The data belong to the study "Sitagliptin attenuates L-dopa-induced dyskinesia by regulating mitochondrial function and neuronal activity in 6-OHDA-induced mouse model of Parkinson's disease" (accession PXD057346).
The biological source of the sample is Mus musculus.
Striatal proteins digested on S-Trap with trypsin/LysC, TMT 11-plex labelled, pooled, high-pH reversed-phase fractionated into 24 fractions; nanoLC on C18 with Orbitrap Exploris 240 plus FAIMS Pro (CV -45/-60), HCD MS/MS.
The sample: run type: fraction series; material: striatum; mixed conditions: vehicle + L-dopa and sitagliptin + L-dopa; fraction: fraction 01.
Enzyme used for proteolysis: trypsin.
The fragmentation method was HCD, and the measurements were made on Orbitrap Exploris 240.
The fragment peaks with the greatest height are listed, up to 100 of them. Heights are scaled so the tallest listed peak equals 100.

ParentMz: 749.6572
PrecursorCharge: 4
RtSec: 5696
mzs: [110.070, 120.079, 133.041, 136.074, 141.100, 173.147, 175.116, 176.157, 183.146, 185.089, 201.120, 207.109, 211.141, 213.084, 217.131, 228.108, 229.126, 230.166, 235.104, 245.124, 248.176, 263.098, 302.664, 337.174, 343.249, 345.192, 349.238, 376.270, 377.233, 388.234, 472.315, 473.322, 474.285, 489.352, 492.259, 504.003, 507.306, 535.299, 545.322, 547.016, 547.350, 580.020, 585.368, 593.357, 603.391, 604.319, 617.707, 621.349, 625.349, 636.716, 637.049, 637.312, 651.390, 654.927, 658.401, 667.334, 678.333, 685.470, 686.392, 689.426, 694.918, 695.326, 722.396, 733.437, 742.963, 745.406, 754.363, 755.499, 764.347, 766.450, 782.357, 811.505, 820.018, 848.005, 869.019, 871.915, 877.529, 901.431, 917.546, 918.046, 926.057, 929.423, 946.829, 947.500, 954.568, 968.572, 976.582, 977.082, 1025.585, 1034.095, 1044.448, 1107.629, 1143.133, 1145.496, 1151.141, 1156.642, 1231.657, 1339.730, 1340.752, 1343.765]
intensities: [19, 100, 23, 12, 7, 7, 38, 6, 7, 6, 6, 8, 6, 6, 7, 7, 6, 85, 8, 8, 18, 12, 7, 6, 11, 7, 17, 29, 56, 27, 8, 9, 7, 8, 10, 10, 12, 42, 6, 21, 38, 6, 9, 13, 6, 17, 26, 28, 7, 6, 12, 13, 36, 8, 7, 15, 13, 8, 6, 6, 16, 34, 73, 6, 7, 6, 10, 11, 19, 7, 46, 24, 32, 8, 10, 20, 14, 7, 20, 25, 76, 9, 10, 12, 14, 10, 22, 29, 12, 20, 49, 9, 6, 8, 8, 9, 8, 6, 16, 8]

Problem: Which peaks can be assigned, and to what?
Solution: y1 = 175.116; y4 = 472.315; y11²⁺ = 755.499; y11³⁺ = 504.003; y12²⁺ = 820.018; y12³⁺ = 547.016; y13²⁺ = 877.529; y14²⁺ = 926.057; y14³⁺ = 617.707; y15²⁺ = 976.582; y15³⁺ = 651.390; y16²⁺ = 1034.095; y17²⁺ = 1107.629; y18²⁺ = 1151.141; b2 = 388.234; b3 = 535.299; b4 = 695.326; b5 = 782.357; b6 = 929.423; b7 = 1044.448; b8 = 1145.496; y2-NH3 = 229.126; y9-NH3²⁺ = 654.927; y12-NH3²⁺ = 811.505; y13-NH3²⁺ = 869.019; y14-NH3²⁺ = 917.546; y16-NH3²⁺ = 1025.585; b5-H2O = 764.347; a3 = 507.306; a4 = 667.334; a5 = 754.363; a6 = 901.431; PD-CO internal = 185.089; SF-CO internal = 207.109; PD internal = 213.084; SF internal = 235.104; FD internal = 263.098; immonium F = 120.079; immonium C(cam) = 133.041; tag ion = 230.166; y12³⁺ iso1 = 547.350; y14-NH3²⁺ iso1 = 918.046; y15²⁺ iso1 = 977.082

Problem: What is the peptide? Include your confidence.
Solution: [TMT6plex]-GTFC[Carbamidomethyl]SFDTPDEAIRNK[TMT6plex]LILIAR
Conf.: very strong, 99%
Also possible: n/a

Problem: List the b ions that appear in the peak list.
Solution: b2, b3, b4, b5, b6, b7 and b8.